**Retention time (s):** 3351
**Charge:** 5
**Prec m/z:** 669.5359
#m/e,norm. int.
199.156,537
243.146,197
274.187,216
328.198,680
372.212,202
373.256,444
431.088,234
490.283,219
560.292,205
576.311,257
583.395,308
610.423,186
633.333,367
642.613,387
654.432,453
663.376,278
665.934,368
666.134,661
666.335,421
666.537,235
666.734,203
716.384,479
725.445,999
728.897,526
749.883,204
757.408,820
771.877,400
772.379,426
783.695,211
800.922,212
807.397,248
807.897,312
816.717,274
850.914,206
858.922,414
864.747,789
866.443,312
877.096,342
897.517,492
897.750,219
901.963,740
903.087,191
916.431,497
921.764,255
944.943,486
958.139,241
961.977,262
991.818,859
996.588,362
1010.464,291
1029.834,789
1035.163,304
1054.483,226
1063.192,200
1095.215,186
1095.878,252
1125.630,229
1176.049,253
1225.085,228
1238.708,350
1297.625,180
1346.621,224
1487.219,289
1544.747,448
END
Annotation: 991.818 -> c28(3+); 757.408 -> c14(2+); 864.747 -> y24(3+); 1029.834 -> c29(3+); 901.963 -> c17(2+); 666.134 -> precursor-17(5+); 728.897 -> c13(2+); 916.431 -> z17(2+); 897.517 -> c8; 944.943 -> z18(2+); 716.384 -> z7; 654.432 -> c6; 373.256 -> c3; 772.379 -> z14(2+) M+1; 666.335 -> precursor-17(5+) M+1; 858.922 -> y16(2+); 771.877 -> z14(2+); 665.934 -> precursor-18(5+); 633.333 -> y6; 996.588 -> c9; 1238.708 -> c11; 877.096 -> c24(3+); 807.897 -> z15(2+) M+1; 866.443 -> c16(2+); 583.395 -> c5; 1010.464 -> z19(2+); 1487.219 -> c28(2+); 663.376 -> c12(2+); 816.717 -> z23(3+); 576.311 -> y5; 807.397 -> z15(2+); 958.139 -> c27(3+); 666.537 -> precursor-17(5+) M+2; 1125.630 -> c10; 897.750 -> z25(3+); 490.283 -> b9(2+); 274.187 -> y2; 783.695 -> z22(3+); 850.914 -> z16(2+); 560.292 -> z5; 666.734 -> precursor-17(5+) M+3; 372.212 -> z3; 903.087 -> y25(3+); 1297.625 -> b24-18(2+)
Best candidate: KLNIPADQVELSMGMSADFQHAVEVGSTNVR
Posterior probability: 0.99
Molecular formula: C142H231N41O48S2; Calculated mass: 3342.6337 Da; Mass error: +2.8 ppm; Explained intensity: 72%; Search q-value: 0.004; Protein match: Pyridoxal phosphate homeostasis protein (PLPBP, O94903); Protein positions: 211-241; Residues the ladder does not order: K1-N3, I4-P5, D18-E24, V30-R31

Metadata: The sample under study is from Homo sapiens. The sample: treatment: DSSO cross-linking. The peptides result from digestion with trypsin. Fragmentation was carried out by EThcD, with Orbitrap Fusion ETD as the instrument.